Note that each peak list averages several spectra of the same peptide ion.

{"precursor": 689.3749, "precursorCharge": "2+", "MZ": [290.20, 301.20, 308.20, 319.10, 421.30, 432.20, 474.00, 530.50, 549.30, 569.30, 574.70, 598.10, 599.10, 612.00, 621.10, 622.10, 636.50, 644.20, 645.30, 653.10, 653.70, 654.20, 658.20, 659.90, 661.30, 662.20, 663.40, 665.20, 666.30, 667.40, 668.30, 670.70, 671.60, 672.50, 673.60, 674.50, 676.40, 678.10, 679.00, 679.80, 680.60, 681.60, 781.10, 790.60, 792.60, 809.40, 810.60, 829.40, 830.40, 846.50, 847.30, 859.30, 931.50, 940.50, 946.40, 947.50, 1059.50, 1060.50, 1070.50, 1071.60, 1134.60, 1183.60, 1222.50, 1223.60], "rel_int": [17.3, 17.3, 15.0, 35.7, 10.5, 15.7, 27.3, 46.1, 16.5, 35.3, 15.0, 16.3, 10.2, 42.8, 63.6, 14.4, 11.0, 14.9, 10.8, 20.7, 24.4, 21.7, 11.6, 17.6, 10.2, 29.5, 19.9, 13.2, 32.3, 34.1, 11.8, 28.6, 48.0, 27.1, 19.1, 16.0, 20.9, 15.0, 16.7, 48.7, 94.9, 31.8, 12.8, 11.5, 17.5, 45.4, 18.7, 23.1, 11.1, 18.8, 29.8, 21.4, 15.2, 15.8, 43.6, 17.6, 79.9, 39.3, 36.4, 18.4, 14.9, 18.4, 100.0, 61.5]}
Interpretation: HGILQFLHIYH
Probability: 99%
Modifications: none
Explained intensity: 52%
Fragment matches:
m/z 308.20: b3
m/z 319.10: y2
m/z 421.30: b4
m/z 432.20: y3
m/z 530.50: b9++
m/z 549.30: b5
m/z 569.30: y4
m/z 612.00: b10++
m/z 621.10: y10++
m/z 680.60: p-H2O++
m/z 809.40: b7
m/z 810.60: b7 M+1
m/z 829.40: y6
m/z 830.40: y6 M+1
m/z 946.40: b8
m/z 947.50: b8 M+1
m/z 1059.50: b9
m/z 1060.50: b9 M+1
m/z 1070.50: y8
m/z 1071.60: y8 M+1
m/z 1183.60: y9
m/z 1222.50: b10
m/z 1223.60: b10 M+1

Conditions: The origin of the sample is Rattus norvegicus. Fragmented using CID. Expect fragment mass errors of up to 0.5 m/z.